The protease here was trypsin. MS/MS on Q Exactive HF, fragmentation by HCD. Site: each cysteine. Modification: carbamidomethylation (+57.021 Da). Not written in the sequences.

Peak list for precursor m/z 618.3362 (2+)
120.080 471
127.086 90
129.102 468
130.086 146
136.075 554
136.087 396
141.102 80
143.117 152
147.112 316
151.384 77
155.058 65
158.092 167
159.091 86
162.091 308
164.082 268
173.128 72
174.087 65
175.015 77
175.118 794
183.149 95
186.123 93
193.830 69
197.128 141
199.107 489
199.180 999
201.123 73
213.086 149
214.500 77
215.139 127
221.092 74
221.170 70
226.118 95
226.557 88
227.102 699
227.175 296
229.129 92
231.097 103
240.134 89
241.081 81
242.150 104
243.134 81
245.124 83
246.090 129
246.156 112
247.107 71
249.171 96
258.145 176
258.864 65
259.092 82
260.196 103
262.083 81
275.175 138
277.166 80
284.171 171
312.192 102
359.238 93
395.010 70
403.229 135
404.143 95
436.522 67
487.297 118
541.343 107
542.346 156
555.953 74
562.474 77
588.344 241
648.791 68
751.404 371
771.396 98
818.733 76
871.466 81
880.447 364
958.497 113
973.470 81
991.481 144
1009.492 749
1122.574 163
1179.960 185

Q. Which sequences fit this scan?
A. LLEEYTQLAR 99%

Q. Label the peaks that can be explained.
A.
| m/z | ion |
|---|---|
| 136.075 | imm Y |
| 158.092 | y1-NH3 |
| 175.118 | y1 |
| 199.180 | a2 |
| 227.175 | b2 |
| 229.129 | y2-NH3 |
| 246.156 | y2 |
| 359.238 | y3 |
| 487.297 | y4 |
| 588.344 | y5 |
| 751.404 | y6 |
| 880.447 | y7 |
| 991.481 | y8-H2O |
| 1009.492 | y8 |
| 1122.574 | y9 |